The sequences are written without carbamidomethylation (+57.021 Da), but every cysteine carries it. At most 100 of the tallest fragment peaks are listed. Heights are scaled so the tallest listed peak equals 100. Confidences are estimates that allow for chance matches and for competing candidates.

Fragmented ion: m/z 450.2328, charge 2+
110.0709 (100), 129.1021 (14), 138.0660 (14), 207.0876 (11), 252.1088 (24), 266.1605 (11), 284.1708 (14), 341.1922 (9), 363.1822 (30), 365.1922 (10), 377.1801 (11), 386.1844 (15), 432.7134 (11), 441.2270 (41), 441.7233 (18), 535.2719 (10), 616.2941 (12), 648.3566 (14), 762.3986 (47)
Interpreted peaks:
* 110.0709 = imm. H
* 129.1021 = y1-H2O
* 252.1088 = b2
* 266.1605 = y2-H2O
* 284.1708 = y2
* 341.1922 = y3
* 365.1922 = b3
* 377.1801 = b7(2+)
* 441.2270 = precursor-H2O(2+)
* 441.7233 = precursor-NH3(2+)
* 535.2719 = y5
* 616.2941 = b6
* 648.3566 = y6
* 762.3986 = y7
Peptide: HNLGHGHK [secure, 99%]
Theoretical neutral mass: 898.4522 Da | Precursor error: -1.3 ppm | Share of listed intensity explained: 81% | Measured neutral mass: 898.451 Da | Order taken from the database: G4-H5

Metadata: Recorded for this sample: material: biological traces on historical clothing; extract: SDS-PAGE single band, trypsin digest. Proteolysis: trypsin. Which instrument? Orbitrap Astral.